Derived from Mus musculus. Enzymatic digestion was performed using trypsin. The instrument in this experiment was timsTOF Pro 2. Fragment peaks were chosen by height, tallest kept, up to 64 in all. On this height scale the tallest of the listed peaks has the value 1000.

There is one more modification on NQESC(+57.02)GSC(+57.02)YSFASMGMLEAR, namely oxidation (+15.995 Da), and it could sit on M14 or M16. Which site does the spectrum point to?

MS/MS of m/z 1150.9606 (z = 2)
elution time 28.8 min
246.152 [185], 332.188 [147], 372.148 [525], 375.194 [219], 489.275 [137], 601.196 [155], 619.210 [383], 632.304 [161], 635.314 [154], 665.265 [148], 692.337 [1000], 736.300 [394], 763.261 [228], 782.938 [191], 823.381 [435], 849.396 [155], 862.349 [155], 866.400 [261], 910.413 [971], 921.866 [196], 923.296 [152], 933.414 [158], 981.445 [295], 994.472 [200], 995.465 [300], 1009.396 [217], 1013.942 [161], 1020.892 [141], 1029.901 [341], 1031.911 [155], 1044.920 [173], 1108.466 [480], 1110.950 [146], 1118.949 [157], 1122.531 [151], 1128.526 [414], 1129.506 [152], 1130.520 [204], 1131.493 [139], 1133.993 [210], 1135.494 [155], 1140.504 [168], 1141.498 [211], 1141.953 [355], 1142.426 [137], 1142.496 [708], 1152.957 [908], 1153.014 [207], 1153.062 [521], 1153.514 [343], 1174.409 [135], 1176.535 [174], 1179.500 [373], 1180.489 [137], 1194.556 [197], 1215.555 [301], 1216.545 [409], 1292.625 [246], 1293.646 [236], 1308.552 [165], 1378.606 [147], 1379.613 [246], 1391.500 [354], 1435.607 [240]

Agreement with y5 at 635.314 and y6 at 692.337 is found for M16 but not for M14. The peptide is NQESC(+57.02)GSC(+57.02)YSFASMGM(+15.99)LEAR; the site is M16.

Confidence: 0.99
Peak assignments: 246.152 y2, 372.148 b3, 375.194 y3, 601.196 b5-H2O, 619.210 b5, 635.314 y5, 692.337 y6, 763.261 b7, 823.381 y7, 910.413 y8, 921.866 y16++, 923.296 b8, 981.445 y9, 1020.892 y18-H2O++, 1029.901 y18++, 1118.949 precursor-CH4SO++, 1128.526 y10, 1141.953 precursor-H2O++, 1142.426 precursor-NH3++, 1215.555 y11, 1378.606 y12, 1379.613 y12 13C, 1391.500 b12
Probable second peptide in the scan: QFYDQALQQAVM(+15.99)DDDANNAK (2+), giving 862.349 y8, 866.400 b7, 1292.625 b11, 1435.607 y13